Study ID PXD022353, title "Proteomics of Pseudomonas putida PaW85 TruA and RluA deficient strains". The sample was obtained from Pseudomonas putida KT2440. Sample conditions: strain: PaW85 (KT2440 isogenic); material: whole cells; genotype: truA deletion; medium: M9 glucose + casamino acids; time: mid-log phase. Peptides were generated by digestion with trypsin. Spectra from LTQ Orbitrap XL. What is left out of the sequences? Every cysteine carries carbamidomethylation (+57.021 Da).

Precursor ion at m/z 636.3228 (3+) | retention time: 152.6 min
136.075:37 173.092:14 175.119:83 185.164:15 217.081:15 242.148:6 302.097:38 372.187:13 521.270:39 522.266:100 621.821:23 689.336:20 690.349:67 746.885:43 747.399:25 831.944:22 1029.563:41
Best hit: DEGLLHAFRNDLDVHR
Reliability: probable
Mods: none
Error: +1.1 ppm
Intensity explained: 48%
Bonds covered: 6 of 15
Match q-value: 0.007
Species: Pseudomonas putida
Observed mass: 1905.947 Da
Residues whose order the peaks leave open: D1-E2, A7-H15
Peak assignments:
175.12	y1
217.08	a2
302.10	b3
621.82	y10^2+
690.35	y11^2+
746.89	y12^2+
831.94	y14^2+